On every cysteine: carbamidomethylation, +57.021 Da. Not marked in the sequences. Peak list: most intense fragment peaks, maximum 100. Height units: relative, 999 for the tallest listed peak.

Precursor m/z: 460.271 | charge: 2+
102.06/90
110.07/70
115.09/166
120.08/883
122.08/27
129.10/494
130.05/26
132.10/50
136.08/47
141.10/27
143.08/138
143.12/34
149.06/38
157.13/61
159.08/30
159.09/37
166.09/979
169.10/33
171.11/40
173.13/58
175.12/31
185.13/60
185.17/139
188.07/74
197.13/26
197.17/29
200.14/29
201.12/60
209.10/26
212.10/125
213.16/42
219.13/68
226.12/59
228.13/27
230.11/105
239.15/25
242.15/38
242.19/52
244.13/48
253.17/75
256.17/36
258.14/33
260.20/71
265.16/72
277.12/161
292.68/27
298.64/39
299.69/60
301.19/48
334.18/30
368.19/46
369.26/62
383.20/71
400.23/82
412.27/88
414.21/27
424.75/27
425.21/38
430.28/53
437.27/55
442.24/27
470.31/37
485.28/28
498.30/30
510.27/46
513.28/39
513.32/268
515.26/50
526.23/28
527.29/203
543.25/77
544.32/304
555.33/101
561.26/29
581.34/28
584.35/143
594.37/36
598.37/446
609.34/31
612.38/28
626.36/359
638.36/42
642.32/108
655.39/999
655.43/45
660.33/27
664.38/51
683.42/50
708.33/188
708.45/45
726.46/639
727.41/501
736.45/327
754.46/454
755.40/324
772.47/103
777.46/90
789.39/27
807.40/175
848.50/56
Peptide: AAIRDKVF
Reliability: firm
Chemical formula: C42H70N12O11; Share of listed intensity explained: 46%; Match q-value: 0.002; Protein's organism: Caenorhabditis elegans; Measured neutral mass: 918.527 Da
Fragment ions:
655.39: b6
166.09: y1
120.08: imm F
726.46: a7
754.46: b7
736.45: b7-H2O
513.32: int. IRDK
527.29: b5
115.09: a2
143.08: b2
777.46: y6
412.27: b4
400.23: int. RDK
265.16: y2
848.50: y7
664.38: y5
510.27: b5-NH3
638.36: b6-NH3
256.17: b3
424.75: y7^2

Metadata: In terms of species, the sample is from Caenorhabditis elegans. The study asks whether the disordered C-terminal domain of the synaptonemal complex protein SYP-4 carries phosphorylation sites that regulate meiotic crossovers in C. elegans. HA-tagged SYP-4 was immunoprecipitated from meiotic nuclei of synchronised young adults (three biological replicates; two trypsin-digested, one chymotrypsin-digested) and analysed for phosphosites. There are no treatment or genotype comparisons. Recorded for this sample: strain: syp-4::ha(ie29); gfp::cosa-1(meIs8); genotype: HA-tagged SYP-4, GFP-tagged COSA-1; material: meiotic nuclei from germline; time: young adult (48 hours after L1); medium: peptone-enriched nematode growth medium with E. coli OP50; treatment: bait: anti-HA antibody (SYP-4::HA); extract: anti-HA immunoprecipitation, in-gel digestion. The protein sample was treated with chymotrypsin for digestion.